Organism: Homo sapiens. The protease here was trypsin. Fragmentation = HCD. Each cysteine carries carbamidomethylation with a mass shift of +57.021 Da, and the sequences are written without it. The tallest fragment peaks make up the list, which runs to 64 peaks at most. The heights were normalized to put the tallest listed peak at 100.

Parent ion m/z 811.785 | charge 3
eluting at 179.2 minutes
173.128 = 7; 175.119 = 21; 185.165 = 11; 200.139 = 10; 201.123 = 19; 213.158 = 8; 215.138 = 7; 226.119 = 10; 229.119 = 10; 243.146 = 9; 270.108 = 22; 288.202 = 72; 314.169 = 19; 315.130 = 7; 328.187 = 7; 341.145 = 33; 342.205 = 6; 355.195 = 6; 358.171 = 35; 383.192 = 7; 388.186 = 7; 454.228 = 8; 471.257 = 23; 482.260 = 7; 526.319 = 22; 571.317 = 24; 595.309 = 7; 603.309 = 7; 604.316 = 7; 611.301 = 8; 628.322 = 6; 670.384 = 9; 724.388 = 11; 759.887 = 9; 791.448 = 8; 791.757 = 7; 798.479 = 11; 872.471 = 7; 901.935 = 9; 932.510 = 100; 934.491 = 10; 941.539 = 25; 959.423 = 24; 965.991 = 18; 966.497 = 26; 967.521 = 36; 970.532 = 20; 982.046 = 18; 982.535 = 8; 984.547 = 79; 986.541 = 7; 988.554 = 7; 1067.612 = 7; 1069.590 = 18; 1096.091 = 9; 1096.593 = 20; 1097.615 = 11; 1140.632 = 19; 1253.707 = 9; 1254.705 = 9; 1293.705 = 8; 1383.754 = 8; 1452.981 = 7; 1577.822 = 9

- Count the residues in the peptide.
  Peptide length = 23 residues.

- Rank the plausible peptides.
  #1 (carb)-AKDIVPGDIVEIAVGDKVPADIR [0.99]

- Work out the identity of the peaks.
  y1 175.12, int(IV-CO) 185.17, int(DI-CO) 201.12, int(IV) 213.16, b2-NH3 226.12, int(DI) 229.12, b2 243.15, int(PGD) 270.11, y2 288.20, int(EIA) 314.17, int(DIV) 328.19, b3-NH3 341.15, b3 358.17, int(PGDI) 383.19, b4-NH3 454.23, b4 471.26, int(PGDIV) 482.26, y5 571.32, int(PGDIVE) 611.30, y6 670.38, b7 724.39, y7 798.48, y18++ 932.51, b9-H2O 934.49, y9 970.53, y19++ 982.05, y10 1069.59, y21++ 1096.09, y21++ isotope 1096.59, y11 1140.63, y12 1253.71, y12 isotope 1254.71, b12 1293.71

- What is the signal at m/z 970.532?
  The m/z 970.532 peak is y9, meaning the last 9 residues (GDKVPADIR), charge 1+.

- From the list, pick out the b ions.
  b2, b3, b4, b7 and b12.

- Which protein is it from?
  Sarcoplasmic/endoplasmic reticulum calcium ATPase 2 (ATP2A2, P16615), residues 142 to 164.

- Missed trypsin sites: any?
  2 in total, after K2 and K17.